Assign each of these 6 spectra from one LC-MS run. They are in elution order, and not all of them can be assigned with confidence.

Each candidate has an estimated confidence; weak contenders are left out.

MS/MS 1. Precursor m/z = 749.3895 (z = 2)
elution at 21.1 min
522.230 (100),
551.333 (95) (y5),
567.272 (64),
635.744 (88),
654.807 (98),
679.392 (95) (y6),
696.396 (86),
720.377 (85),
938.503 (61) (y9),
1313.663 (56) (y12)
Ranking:
  ALEM[Oxidation]VTTGQHVPAK: 0.90

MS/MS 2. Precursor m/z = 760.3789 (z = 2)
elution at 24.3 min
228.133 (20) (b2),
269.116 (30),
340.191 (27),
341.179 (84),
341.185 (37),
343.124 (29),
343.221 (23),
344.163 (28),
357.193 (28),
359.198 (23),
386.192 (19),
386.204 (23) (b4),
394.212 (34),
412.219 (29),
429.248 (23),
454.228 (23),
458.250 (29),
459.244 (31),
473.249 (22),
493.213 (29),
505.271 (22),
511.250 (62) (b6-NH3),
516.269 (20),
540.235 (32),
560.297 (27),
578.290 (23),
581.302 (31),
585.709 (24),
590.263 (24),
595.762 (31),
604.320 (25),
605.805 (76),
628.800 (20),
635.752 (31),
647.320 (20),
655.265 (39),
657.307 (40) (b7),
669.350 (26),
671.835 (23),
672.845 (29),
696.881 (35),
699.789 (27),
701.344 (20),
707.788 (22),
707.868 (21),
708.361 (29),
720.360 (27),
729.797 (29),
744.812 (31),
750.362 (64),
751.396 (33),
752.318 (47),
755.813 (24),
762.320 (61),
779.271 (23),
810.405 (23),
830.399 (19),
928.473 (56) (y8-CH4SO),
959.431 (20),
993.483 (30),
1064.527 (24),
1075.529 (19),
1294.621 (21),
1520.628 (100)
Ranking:
  INASAAELM[Oxidation]AEQQK: 0.60

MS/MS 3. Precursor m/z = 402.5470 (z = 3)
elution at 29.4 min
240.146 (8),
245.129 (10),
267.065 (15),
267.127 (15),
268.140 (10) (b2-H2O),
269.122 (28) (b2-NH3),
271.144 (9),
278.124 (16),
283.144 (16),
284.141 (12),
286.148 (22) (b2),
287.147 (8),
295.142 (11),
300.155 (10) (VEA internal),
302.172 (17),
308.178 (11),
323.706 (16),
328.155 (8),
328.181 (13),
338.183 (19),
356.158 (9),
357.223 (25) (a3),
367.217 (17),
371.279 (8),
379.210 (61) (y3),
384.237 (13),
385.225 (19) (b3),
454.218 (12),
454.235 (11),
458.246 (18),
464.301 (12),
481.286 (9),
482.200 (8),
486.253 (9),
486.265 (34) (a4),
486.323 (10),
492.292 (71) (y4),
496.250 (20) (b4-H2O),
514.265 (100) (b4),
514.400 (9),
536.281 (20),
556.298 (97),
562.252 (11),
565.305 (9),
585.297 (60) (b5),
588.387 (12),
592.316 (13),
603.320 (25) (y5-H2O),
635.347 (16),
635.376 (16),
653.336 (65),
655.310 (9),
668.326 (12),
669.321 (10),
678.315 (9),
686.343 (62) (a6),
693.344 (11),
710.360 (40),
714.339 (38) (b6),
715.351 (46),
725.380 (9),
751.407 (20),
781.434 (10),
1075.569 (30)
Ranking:
  ERVEAELFGR: 0.99

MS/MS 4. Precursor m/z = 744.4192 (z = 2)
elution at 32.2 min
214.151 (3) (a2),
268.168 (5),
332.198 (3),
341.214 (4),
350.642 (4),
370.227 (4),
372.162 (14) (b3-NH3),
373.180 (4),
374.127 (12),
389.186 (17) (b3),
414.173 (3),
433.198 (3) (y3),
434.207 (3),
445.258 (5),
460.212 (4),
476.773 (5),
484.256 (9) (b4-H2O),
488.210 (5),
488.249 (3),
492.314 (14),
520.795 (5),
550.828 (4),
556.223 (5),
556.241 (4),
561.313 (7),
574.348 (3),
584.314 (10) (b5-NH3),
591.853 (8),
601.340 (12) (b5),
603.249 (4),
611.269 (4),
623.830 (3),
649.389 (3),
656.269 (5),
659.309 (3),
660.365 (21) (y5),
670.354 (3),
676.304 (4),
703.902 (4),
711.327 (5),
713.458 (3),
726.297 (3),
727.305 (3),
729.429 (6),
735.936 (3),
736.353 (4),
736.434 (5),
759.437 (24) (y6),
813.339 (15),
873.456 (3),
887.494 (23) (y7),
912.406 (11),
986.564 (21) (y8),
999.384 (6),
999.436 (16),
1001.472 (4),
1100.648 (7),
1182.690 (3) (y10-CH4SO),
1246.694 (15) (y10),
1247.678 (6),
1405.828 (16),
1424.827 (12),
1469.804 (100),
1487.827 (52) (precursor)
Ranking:
  QIM[Oxidation]LVQVVKEER: 0.99

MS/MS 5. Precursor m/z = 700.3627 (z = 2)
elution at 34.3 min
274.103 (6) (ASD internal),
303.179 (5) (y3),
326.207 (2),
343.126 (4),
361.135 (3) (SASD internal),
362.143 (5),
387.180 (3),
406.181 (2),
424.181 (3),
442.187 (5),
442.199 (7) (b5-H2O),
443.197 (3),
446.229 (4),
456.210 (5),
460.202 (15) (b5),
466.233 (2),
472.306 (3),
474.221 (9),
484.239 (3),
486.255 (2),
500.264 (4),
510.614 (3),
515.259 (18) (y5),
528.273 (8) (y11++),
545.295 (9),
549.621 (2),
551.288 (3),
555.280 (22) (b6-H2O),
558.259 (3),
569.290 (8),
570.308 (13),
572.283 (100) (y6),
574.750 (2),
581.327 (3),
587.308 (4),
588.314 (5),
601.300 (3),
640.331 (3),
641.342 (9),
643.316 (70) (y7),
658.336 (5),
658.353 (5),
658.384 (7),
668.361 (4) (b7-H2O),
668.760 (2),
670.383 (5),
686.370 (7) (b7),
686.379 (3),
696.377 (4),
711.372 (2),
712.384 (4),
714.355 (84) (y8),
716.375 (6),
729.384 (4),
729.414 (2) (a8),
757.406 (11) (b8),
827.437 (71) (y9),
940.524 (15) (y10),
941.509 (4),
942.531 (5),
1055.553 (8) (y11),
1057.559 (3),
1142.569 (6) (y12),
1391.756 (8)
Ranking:
  VSASDILAAGPDAGR: 0.99

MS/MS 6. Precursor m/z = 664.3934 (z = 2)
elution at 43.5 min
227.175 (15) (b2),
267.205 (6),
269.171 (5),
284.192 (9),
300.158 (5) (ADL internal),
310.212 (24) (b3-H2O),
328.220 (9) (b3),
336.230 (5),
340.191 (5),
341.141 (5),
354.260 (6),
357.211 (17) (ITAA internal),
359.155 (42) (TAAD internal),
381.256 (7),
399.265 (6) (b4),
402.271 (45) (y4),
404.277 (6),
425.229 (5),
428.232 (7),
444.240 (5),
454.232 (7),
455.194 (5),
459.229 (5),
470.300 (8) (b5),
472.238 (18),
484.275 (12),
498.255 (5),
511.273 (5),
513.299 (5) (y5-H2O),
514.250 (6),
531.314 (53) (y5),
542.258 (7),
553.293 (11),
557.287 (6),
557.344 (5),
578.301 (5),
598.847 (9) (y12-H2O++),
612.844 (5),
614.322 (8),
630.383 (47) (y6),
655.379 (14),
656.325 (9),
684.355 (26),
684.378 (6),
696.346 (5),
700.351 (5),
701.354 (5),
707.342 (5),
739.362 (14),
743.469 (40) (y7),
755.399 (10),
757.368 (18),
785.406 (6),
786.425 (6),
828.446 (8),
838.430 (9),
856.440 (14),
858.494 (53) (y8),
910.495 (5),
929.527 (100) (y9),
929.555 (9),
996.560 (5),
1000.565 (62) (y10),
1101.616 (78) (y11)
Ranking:
  LITAADLVEGVVK: 0.99

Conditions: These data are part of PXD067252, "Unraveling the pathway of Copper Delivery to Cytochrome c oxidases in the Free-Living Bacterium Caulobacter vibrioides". Source species: Caulobacter vibrioides NA1000. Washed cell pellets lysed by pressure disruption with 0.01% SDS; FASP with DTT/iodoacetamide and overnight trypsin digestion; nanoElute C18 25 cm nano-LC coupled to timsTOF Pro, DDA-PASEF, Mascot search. Protease: trypsin. Measured on timsTOF Pro.